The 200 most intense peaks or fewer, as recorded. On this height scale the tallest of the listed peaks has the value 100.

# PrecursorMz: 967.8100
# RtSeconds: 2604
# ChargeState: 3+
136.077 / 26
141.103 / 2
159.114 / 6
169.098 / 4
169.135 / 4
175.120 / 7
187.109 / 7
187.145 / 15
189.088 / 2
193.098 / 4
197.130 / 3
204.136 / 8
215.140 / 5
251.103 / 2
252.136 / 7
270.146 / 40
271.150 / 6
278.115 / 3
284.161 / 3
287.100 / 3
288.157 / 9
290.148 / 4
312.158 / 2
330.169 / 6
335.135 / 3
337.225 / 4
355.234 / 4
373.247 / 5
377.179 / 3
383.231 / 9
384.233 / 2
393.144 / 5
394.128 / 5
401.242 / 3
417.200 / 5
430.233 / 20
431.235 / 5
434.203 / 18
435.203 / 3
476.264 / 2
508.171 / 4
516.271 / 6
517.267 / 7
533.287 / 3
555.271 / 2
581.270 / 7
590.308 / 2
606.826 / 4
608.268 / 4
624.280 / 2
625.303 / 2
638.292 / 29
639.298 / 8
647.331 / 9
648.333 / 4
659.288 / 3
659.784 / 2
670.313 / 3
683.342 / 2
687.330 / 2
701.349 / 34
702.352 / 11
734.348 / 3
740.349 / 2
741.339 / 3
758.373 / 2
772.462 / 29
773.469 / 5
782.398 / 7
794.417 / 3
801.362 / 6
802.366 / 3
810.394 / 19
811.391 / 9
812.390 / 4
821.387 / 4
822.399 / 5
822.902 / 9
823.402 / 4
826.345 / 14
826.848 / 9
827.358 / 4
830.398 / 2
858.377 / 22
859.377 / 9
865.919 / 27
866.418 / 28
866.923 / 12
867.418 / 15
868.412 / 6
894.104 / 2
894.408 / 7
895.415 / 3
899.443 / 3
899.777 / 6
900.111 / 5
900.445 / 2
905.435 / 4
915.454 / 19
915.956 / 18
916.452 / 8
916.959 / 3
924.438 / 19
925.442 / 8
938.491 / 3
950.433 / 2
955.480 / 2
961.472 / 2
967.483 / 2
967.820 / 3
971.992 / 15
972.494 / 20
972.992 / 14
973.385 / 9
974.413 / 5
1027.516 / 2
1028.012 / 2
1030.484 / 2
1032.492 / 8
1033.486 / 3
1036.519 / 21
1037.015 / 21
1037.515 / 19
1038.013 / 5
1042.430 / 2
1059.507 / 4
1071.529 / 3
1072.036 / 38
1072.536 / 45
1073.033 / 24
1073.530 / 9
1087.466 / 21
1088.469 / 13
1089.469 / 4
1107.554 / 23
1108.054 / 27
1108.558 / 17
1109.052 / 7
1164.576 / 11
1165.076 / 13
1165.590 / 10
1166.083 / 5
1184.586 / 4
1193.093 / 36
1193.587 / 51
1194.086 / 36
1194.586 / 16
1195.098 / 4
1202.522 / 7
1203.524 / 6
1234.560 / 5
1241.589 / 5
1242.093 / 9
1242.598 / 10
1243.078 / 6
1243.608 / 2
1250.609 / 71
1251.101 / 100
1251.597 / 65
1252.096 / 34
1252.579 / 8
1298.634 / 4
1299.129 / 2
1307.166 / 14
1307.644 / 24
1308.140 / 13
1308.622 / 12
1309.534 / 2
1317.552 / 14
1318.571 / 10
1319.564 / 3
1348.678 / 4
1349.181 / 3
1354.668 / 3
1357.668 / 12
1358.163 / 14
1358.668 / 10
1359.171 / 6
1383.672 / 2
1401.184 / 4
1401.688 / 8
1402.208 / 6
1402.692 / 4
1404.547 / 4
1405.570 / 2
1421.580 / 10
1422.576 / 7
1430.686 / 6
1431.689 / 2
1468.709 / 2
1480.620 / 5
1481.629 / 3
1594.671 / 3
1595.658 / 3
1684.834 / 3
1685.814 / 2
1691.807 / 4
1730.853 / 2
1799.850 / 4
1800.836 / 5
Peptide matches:
1. VSTIDGNAAELVSGRPVSDTTEPSSPEGK picked at isotope +1 (0.90)
Mods: none
Elemental formula: C120H198N34O49
Calculated mass: 2899.4047 Da
Cleavages seen: 21 of 28
Matched peaks: [(159.11, "a2+"), (169.10, "b2-H2O+"), (169.14, "int(PV-CO)"), (187.11, "b2+"), (187.15, "int(TI-CO)"), (189.09, "int(ST)"), (197.13, "int(PV)"), (204.14, "y2+"), (215.14, "int(TI)"), (270.15, "b3-H2O+"), (271.15, "b3-H2O+ M+1"), (284.16, "int(PVS)"), (287.10, "int(DGN)"), (288.16, "b3+"), (312.16, "int(TID-H2O)"), (330.17, "int(TID)"), (373.25, "a4+"), (383.23, "b4-H2O+"), (384.23, "b4-H2O+ M+1"), (401.24, "b4+"), (417.20, "int(STID)"), (430.23, "y4+"), (431.24, "y4+ M+1"), (516.27, "b5+"), (517.27, "y5+"), (670.31, "b7-NH3+"), (683.34, "y7-H2O+"), (687.33, "b7+"), (701.35, "y7+"), (702.35, "y7+ M+1"), (741.34, "b8-NH3+"), (758.37, "b8+"), (822.40, "y16++"), (822.90, "y16++ M+1"), (823.40, "y16++ M+2"), (830.40, "y8+"), (865.92, "y17++"), (866.42, "y17++ M+1"), (866.92, "y17++ M+2"), (867.42, "y17++ M+3"), (915.45, "y18++"), (915.96, "y18++ M+1"), (916.45, "y18++ M+2"), (916.96, "y18++ M+3"), (961.47, "prec-H2O+++"), (967.48, "prec+++"), (967.82, "prec+++ M+1"), (971.99, "y19++"), (972.49, "y19++ M+1"), (972.99, "y19++ M+2"), (1027.52, "b21-NH3++"), (1028.01, "b21-NH3++ M+1"), (1032.49, "y10+"), (1033.49, "y10+ M+1"), (1036.52, "y20++"), (1037.02, "y20++ M+1"), (1037.52, "y20++ M+2"), (1038.01, "y20++ M+3"), (1071.53, "b11+"), (1072.04, "y21++"), (1072.54, "y21++ M+1"), (1073.03, "y21++ M+2"), (1073.53, "y21++ M+3"), (1107.55, "y22++"), (1108.05, "y22++ M+1"), (1108.56, "y22++ M+2"), (1109.05, "y22++ M+3"), (1164.58, "y23++"), (1165.08, "y23++ M+1"), (1193.09, "y24++"), (1193.59, "y24++ M+1"), (1194.09, "y24++ M+2"), (1194.59, "y24++ M+3"), (1234.56, "y12+"), (1241.59, "y25-H2O++"), (1242.09, "y25-NH3++"), (1242.60, "y25-NH3++ M+1"), (1250.61, "y25++"), (1251.10, "y25++ M+1"), (1251.60, "y25++ M+2"), (1252.10, "y25++ M+3"), (1298.63, "y26-NH3++"), (1299.13, "y26-NH3++ M+1"), (1357.67, "y27++"), (1358.16, "y27++ M+1"), (1358.67, "y27++ M+2"), (1359.17, "y27++ M+3"), (1401.18, "y28++"), (1401.69, "y28++ M+1"), (1430.69, "y14+"), (1431.69, "y14+ M+1")]

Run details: Sample species: Homo sapiens. Note that fragmentation was by HCD.